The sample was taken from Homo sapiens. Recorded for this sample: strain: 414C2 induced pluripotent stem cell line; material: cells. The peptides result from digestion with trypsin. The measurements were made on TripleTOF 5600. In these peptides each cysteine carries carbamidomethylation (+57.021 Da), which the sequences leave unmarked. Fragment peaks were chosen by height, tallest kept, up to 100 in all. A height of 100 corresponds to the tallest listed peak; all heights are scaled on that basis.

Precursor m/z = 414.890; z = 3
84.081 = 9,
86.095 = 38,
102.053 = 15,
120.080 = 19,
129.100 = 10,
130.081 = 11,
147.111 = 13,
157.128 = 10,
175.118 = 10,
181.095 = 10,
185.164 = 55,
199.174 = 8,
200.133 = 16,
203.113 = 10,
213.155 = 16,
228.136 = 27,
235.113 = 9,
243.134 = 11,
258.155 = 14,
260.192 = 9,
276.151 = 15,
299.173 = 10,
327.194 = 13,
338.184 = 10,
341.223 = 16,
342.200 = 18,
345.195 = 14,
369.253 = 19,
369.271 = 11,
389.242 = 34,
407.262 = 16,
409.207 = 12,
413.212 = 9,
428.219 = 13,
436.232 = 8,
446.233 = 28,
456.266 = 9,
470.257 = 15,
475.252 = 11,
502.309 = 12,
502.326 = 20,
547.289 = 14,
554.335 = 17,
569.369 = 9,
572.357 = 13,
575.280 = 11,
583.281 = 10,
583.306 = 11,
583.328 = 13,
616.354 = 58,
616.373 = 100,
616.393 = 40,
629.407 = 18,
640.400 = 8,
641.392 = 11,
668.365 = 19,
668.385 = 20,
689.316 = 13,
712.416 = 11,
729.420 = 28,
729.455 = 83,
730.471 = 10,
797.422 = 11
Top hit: RSTTENFFLK [90%]
PTMs: none | Chemical formula: C56H87N15O17 | Intensity explained: 23% | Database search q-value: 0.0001 | Precursor neutral mass: 1241.648 Da | Residues whose order the peaks leave open: R1-T3
Identified fragments: immonium K-17 = 84.081; immonium L/I = 86.095; immonium E = 102.053; immonium F = 120.080; y1-18 = 129.100; y1 = 147.111; y2 = 260.192; b3 = 345.195; y3 = 407.262; precursor-17^3 = 409.207; b4-18 = 428.219; b4 = 446.233; y4 = 554.335; b5 = 575.280; y5 = 668.385; b6 = 689.316; y6 = 797.422